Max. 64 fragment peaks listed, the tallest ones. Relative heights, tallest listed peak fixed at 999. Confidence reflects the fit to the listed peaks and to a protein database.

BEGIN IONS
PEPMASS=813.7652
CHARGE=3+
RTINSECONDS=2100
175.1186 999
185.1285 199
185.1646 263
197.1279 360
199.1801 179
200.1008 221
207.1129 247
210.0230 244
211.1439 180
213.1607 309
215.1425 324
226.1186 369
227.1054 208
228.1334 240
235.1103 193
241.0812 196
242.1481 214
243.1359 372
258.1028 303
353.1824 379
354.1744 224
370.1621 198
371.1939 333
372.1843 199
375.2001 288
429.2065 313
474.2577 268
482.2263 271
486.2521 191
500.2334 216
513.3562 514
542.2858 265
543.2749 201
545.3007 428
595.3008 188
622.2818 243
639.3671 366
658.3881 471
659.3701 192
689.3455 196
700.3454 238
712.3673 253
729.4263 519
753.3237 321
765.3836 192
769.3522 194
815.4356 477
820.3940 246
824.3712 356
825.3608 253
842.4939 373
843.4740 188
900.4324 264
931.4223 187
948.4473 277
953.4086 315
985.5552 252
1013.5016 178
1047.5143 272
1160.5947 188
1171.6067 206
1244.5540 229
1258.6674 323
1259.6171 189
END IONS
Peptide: ELQELVQAQAASGEE(me)LALAVAER
How sure: 80%
Lower-ranked matches: ELQELVQAQAASGE(me)ELALAVAER (confidence 10%)
Species: Mus musculus; Neutral mass: 2438.274 Da
Labelled peaks for the first candidate: y1 = 175.1186, a2 = 215.1425, int AVA = 242.1481, b2 = 243.1359, b3-H2O = 353.1824, b3 = 371.1939, y3 = 375.2001, y4 = 474.2577, b4-H2O = 482.2263, b4 = 500.2334, y5 = 545.3007, b5-H2O = 595.3008, y6 = 658.3881, y7 = 729.4263, y8 = 842.4939, y9 = 985.5552, y12 = 1258.6674

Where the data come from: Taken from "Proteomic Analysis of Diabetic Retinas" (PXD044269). The sample was prepared from Mus musculus. The sample: strain: C57BL/6J; material: retina; extract: global proteome (no glycan enrichment). Proteins were subjected to digestion with trypsin. Instrument: LTQ Orbitrap Velos, HCD.